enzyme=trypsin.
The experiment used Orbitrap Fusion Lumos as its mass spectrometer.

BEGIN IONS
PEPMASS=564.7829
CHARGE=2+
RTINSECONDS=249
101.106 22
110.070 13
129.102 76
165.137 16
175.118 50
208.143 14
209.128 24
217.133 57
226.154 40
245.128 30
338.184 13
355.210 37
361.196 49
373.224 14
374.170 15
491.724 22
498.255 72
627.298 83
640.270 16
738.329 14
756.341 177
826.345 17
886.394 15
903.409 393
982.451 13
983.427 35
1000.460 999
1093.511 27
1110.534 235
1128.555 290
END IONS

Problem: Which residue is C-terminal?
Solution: Residue: arginine (R).

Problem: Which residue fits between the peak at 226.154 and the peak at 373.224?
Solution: The residue mass of phenylalanine (F) is 147.068, which matches the gap of 147.070.

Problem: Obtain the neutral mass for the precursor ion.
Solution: It is 1127.551 Da, since (m/z − 1.00728) × 2 gives that value.

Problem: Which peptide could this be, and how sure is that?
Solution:
#1 KPFEEHWR (99%)

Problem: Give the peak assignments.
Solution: a1 = 101.106; imm(H) = 110.070; y1 = 175.118; b2-H2O = 208.143; b2-NH3 = 209.128; internal PF-CO = 217.133; b2 = 226.154; internal PF = 245.128; b3-H2O = 355.210; y2 = 361.196; b3 = 373.224; internal PFE = 374.170; y7-H2O++ = 491.724; y3 = 498.255; y4 = 627.298; internal PFEEH = 640.270; y5-H2O = 738.329; y5 = 756.341; internal PFEEHW = 826.345; y6 = 903.409; y7-H2O = 982.451; y7-NH3 = 983.427; y7 = 1000.460; p = 1128.555